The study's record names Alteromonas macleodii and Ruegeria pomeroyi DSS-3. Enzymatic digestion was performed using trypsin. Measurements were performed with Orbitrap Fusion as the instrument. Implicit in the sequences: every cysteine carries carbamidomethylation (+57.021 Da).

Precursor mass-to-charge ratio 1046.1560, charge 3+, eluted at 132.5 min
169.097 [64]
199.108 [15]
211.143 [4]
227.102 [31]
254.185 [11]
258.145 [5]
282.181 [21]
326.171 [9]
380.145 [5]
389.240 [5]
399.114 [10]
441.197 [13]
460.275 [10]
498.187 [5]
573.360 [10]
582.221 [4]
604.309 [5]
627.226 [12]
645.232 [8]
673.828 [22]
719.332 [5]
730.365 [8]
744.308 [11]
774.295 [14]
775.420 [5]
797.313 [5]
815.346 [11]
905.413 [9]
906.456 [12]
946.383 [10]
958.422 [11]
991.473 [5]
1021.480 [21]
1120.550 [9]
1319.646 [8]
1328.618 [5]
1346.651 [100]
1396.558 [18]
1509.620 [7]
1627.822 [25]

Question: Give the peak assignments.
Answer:
389.24	y3
460.28	y4
573.36	y5
775.42	y7
906.46	y8
1021.48	y9
1120.55	y10
1346.65	y12
673.83	y12(2+)
730.37	y13(2+)
1627.82	y15
645.23	b6
744.31	b7
815.35	b8
946.38	b9
1396.56	b13
1509.62	b14
258.15	y2-H2O
1328.62	y12-H2O
399.11	b4-H2O
498.19	b5-H2O
627.23	b6-H2O
169.10	internal PA
199.11	internal PE-CO
211.14	internal LP
227.10	internal PE
282.18	internal ALP
326.17	internal PEV
380.15	internal SYE
441.20	internal PEVD

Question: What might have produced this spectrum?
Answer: EGDDVEVAMSYEALPAIPEVDMSDIALEK
Posterior probability: 99%